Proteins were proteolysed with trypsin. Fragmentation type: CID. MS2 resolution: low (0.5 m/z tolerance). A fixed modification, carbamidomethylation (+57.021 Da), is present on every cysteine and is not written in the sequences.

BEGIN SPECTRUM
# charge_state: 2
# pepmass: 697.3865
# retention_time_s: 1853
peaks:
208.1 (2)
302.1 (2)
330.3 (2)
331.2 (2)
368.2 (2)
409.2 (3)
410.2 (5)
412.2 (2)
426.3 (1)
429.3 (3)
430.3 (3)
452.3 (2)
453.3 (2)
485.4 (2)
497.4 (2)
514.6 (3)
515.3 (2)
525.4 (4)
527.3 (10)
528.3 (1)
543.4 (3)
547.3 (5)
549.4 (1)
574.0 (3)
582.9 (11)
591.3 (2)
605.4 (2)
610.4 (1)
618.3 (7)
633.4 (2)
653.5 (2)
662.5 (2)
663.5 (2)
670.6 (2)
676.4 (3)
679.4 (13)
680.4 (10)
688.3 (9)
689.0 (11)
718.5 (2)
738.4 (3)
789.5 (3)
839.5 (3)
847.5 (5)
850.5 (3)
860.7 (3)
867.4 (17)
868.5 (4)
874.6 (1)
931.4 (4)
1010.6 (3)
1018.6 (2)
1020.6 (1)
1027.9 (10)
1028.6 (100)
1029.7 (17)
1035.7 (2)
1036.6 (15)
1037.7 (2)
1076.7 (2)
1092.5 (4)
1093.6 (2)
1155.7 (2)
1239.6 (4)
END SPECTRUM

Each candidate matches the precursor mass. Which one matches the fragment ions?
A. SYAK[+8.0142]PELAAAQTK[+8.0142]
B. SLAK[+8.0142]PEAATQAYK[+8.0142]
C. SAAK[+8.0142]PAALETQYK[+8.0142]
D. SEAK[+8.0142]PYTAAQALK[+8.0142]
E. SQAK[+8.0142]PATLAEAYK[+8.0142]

C; SAAK[+8.0142]PAALETQYK[+8.0142]. Totals of matched b and y ions: 5 for A, 5 for B, 16 for C, 4 for D and 5 for E.

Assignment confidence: 99%
Fragment matches: 429.3 -> y_3-NH3 | 547.3 -> y_4 | 582.9 -> y_10^2 | 605.4 -> b_7 | 618.3 -> y_11^2 | 676.4 -> y_5 | 688.3 -> p-H2O^2 | 789.5 -> y_6 | 847.5 -> b_9 | 860.7 -> y_7 | 1010.6 -> y_9-H2O | 1028.6 -> y_9 | 1029.7 -> y_9 isotope | 1076.7 -> b_11 | 1239.6 -> b_12